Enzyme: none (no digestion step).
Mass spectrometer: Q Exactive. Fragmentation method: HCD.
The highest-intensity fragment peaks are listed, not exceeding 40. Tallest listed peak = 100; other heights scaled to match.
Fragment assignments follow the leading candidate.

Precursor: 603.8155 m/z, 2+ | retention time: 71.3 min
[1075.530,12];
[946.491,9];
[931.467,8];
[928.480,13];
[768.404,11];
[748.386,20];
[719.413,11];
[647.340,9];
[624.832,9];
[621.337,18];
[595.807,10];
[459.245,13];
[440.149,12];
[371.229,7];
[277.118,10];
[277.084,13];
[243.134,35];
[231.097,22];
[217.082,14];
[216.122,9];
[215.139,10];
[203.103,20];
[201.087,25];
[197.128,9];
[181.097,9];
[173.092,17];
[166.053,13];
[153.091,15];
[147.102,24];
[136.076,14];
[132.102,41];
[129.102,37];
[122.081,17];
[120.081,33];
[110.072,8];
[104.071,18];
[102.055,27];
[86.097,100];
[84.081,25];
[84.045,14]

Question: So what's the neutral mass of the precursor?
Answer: 1205.616 Da, where the mass equals 2 times (m/z − 1.00728).

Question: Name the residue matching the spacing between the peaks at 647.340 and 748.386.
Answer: A residue mass of 101.048, that of threonine (T), matches the observed gap of 101.046.

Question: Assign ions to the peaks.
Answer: [(132.102, "y1"), (459.245, "y4"), (371.229, "b3"), (647.340, "b5"), (748.386, "b6"), (946.491, "b8"), (1075.530, "b9"), (243.134, "y2-H2O"), (928.480, "b8-H2O"), (203.103, "internal ET-CO"), (231.097, "internal ET"), (277.118, "internal FE"), (84.045, "imm(E-H2O)"), (84.081, "imm(K-NH3)"), (86.097, "imm(L/I)"), (102.055, "imm(E)"), (120.081, "imm(F)")]

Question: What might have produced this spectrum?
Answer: KEIFETPTEI
Match confidence: firm